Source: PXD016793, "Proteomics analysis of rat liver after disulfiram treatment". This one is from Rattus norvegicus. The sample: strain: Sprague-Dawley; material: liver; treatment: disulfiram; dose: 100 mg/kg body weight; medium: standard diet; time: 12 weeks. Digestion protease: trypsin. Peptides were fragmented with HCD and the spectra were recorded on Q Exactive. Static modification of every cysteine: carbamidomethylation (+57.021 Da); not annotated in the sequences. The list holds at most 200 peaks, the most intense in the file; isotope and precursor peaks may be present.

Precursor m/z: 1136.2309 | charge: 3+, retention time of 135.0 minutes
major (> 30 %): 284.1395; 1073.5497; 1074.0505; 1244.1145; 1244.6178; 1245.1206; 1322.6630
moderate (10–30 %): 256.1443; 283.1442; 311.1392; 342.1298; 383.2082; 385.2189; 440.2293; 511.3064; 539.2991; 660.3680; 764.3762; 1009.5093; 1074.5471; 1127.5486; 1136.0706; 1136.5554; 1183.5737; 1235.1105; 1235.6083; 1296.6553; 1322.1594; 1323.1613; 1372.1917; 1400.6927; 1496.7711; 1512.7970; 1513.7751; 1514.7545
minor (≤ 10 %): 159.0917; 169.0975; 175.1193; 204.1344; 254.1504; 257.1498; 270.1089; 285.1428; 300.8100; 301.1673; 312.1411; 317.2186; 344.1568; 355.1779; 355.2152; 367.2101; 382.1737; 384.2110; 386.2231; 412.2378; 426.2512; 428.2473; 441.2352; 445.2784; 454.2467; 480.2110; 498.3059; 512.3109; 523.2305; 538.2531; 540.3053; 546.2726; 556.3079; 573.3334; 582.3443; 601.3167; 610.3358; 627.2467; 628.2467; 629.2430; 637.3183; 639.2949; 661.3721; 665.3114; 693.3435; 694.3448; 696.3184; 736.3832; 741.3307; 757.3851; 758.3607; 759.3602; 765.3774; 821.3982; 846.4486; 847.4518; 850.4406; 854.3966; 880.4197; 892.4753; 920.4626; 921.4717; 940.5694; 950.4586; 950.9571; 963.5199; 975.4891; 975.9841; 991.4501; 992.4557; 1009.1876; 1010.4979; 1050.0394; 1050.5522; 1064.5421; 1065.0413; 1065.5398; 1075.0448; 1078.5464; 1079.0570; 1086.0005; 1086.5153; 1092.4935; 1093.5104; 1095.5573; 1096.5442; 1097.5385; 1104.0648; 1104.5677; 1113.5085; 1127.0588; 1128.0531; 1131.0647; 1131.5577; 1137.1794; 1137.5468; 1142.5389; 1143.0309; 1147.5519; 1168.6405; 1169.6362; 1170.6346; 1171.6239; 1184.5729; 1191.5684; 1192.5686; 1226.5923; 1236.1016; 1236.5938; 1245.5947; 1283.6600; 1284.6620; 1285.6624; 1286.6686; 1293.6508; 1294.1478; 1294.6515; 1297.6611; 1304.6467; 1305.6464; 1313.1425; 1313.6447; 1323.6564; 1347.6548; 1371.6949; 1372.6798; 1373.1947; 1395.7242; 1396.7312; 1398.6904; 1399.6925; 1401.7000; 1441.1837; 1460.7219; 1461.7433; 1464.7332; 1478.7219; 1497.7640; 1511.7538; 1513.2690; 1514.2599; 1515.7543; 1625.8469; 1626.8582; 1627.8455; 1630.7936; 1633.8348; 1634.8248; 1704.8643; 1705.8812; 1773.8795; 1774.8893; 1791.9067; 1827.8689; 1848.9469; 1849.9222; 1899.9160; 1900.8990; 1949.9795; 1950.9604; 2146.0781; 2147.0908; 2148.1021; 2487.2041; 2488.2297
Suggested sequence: YFAPWVGVPEDPVTGSAHTVLSSYWSQQLGK
Confidence: confident
Alternatives: none
Mods: none
Elemental formula: C159H228N38O46
Calculated monoisotopic mass: 3405.6670 Da
Error: +1.1 ppm
Matched intensity: 67%
Bond coverage: 27 of 30
Observed mass: 3405.671 Da
Order not fixed by the main ion series: Y1-F2, P9-E10, P12-V13
What each peak is:
| m/z | ion |
|---|---|
| 1244.6178 | y_23(2+) 13C |
| 1244.1145 | y_23(2+) |
| 284.1395 | int. PW |
| 1245.1206 | y_23(2+) 13C2 |
| 1073.5497 | y_20(2+) |
| 1074.0505 | y_20(2+) 13C |
| 1322.6630 | y_25(2+) 13C |
| 383.2082 | int. PWV |
| 1322.1594 | y_25(2+) |
| 440.2293 | int. PWVG |
| 539.2991 | int. PWVGV |
| 256.1443 | int. PW-CO |
| 283.1442 | a_2 |
| 311.1392 | b_2 |
| 1183.5737 | y_10 |
| 1323.1613 | y_25(2+) 13C2 |
| 1296.6553 | y_11 |
| 1074.5471 | y_20(2+) 13C2 |
| 1235.6083 | y_23-H2O(2+) 13C |
| 1496.7711 | y_13 |
| 1372.1917 | y_26(2+) 13C |
| 342.1298 | int. PED |
| 660.3680 | y_6 |
| 1009.5093 | y_8 |
| 764.3762 | b_6 |
| 1235.1105 | y_23-H2O(2+) |
| 159.0917 | Imm-W |
| 1633.8348 | y_14 |
| 1184.5729 | y_10 13C |
| 1371.6949 | y_26(2+) |
| 846.4486 | y_7 |
| 1395.7242 | y_12 |
| 1096.5442 | y_9 |
| 920.4626 | b_8 |
| 1297.6611 | y_11 13C |
| 538.2531 | int. PEDPV |
| 1497.7640 | y_13 13C |
| 1236.1016 | y_23-H2O(2+) 13C2 |
| 1131.5577 | y_21(2+) 13C |
| 382.1737 | b_3 |
| 355.1779 | int. APW |
| 317.2186 | y_3 |
| 1293.6508 | y_24(2+) |
| 1078.5464 | y_9-H2O |
| 445.2784 | y_4 |
| 285.1428 | int. PW 13C |
| 1634.8248 | y_14 13C |
| 2146.0781 | y_20 |
| 765.3774 | b_6 13C |
| 736.3832 | a_6 |
| 1949.9795 | y_18 |
| 1294.1478 | y_24(2+) 13C |
| 665.3114 | b_5 |
| 1396.7312 | y_12 13C |
| 1065.0413 | y_20-H2O(2+) 13C |
| 1064.5421 | y_20-H2O(2+) |
| 821.3982 | b_7 |
| 2147.0908 | y_20 13C |
| 573.3334 | y_5 |
| 1848.9469 | y_17 |
| 454.2467 | int. APWV |
| 204.1344 | y_2 |
| 637.3183 | a_5 |
| 384.2110 | int. PWV 13C |
| 540.3053 | int. PWVGV 13C |
| 1313.6447 | y_25-H2O(2+) 13C |
| 921.4717 | b_8 13C |
| 1131.0647 | y_21(2+) |
| 1774.8893 | y_16-NH3 |
| 1294.6515 | y_24(2+) 13C2 |
| 1513.2690 | y_28(2+) |
| 975.4891 | y_18(2+) |
| 441.2352 | int. PWVG 13C |
| 1097.5385 | y_9 13C |
| 661.3721 | y_6 13C |
| 1704.8643 | y_15 |
| 1075.0448 | y_20(2+) 13C3 |
| 2487.2041 | y_23 |
| 1236.5938 | y_23-H2O(2+) 13C3 |
| 892.4753 | a_8 |
| 344.1568 | int. SQQ |
| 1630.7936 | b_30(2+) |
| 639.2949 | int. PEDPVT |
| 975.9841 | y_18(2+) 13C |
| 556.3079 | y_5-NH3 |
| 428.2473 | y_4-NH3 |
| 1065.5398 | y_20-H2O(2+) 13C2 |
| 1464.7332 | y_27(2+) |
| 169.0975 | int. AP |
| 2148.1021 | y_20 13C2 |
| 312.1411 | b_2 13C |
| 1323.6564 | y_25(2+) 13C3 |
| 847.4518 | y_7 13C |
| 254.1504 | int. GVP |
| 257.1498 | int. PW-CO 13C |
| 1313.1425 | y_25-H2O(2+) |
| 1705.8812 | y_15 13C |
| 1791.9067 | y_16 |